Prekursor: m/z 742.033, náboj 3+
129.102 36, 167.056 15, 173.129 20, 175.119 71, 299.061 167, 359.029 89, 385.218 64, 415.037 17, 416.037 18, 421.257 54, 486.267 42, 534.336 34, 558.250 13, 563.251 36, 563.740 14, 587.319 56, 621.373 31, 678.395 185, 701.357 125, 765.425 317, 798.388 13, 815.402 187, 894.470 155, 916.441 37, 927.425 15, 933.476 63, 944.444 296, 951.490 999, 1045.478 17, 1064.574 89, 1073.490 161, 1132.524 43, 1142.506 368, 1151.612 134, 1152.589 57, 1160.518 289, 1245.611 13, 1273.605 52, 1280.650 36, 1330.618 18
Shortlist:
* RVETTNNEESIGESGSIFVR (prob. 99%)
PTMs: none
Monoisotopic mass: 2223.0768 Da
Organism: Trichoplusia ni
Peak identities:
129.102 36 "?", 167.056 15 "?", 173.129 20 "?", 175.119 71 "y1", 299.061 167 "?", 359.029 89 "?", 385.218 64 "b3", 415.037 17 "?", 416.037 18 "?", 421.257 54 "y3", 486.267 42 "b4", 534.336 34 "y4", 558.250 13 "?", 563.251 36 "?", 563.740 14 "?", 587.319 56 "b5", 621.373 31 "y5", 678.395 185 "y6", 701.357 125 "b6", 765.425 317 "y7", 798.388 13 "?", 815.402 187 "b7", 894.470 155 "y8", 916.441 37 "?", 927.425 15 "b8-NH3", 933.476 63 "y9-H2O", 944.444 296 "b8", 951.490 999 "y9", 1045.478 17 "?", 1064.574 89 "y10", 1073.490 161 "b9", 1132.524 43 "a10", 1142.506 368 "b10-H2O", 1151.612 134 "y11", 1152.589 57 "?", 1160.518 289 "b10", 1245.611 13 "a11", 1273.605 52 "b11", 1280.650 36 "y12", 1330.618 18 "b12"

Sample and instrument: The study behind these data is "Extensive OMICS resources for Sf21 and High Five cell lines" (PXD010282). Species in the dataset: Spodoptera frugiperda and Trichoplusia ni. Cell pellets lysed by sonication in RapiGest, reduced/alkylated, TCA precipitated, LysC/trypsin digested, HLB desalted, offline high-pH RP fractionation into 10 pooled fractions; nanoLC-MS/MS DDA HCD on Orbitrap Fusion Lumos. The sample: strain: High Five; material: cells; extract: tryptic peptides, high pH reversed-phase prefractionated; method: MaxQuant Andromeda peak list, HCD FTMS. Digestion enzyme: trypsin. The peak lists were processed by MaxQuant, which moves fragments of known charge to their 1+ m/z.